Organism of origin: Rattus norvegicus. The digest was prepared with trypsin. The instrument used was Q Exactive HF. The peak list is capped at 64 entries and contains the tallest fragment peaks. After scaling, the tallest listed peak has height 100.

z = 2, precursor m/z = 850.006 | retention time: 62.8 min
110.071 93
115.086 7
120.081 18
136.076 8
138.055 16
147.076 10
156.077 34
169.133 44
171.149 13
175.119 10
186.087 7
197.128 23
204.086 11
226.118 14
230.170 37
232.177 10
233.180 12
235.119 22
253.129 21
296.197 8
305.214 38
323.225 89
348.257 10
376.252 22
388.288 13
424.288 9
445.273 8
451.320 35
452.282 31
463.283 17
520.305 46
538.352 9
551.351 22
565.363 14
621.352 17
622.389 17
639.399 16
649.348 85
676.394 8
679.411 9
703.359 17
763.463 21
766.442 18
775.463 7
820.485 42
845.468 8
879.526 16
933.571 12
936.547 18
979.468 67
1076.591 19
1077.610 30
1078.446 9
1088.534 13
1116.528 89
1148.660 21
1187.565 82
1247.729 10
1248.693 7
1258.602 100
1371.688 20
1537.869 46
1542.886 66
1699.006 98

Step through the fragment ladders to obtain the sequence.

Taking the precursor at m/z 850.006 with its charge of 2+, we get a neutral mass of 1697.997 Da.

y ions in order from the C-terminus, measured from water plus a proton (19.018):
y1 451.320: +432.302 = K(+304.21)
y2 565.363: +114.043 = N
y4 763.463: +198.100 = a gap that fits P + T (order open)
y5 820.485: +57.022 = G
y6 933.571: +113.086 = L/I
y? 1148.660: +215.089 = a gap that fits N + T, or Q + S (order open)
y? 1247.729: +99.069 = V
Beyond the last y ion, up to the whole peptide (MH+): 451.28 = F with the terminal +304.21

The b series is read from the N-terminus and starts from a proton (1.007):
b1 452.282: +451.275 = F with the terminal +304.21
b2 551.351: +99.069 = V
b3 622.389: +71.038 = A
b4 679.411: +57.022 = G
b5 766.442: +87.031 = S
b6 879.526: +113.084 = L/I
b7 936.547: +57.021 = G
b? 1248.693: +312.146 = residues left unassigned
The whole peptide (MH+ - H2O) lies 432.30 above the last b ion, matching K(+304.21)

Putting the steps together: [TMTpro]-FVAGSLG[198.100]NK[TMTpro]. This is not a full sequence. I and L are not distinguished.

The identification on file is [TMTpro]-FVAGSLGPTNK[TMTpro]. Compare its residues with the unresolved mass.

The gap of 198.100 is PT, calculated 198.100.
The peptide's calculated mass is 1697.996 Da.

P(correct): 99%
Assignments: 451.320: y1; 565.363: y2; 763.463: y4; 820.485: y5; 933.571: y6; 1148.660: y9; 1247.729: y10; 452.282: b1; 551.351: b2; 622.389: b3; 679.411: b4; 766.442: b5; 879.526: b6; 936.547: b7; 1248.693: b10; 424.288: a1; 1699.006: parent; 120.081: imm F; 305.214: tag ion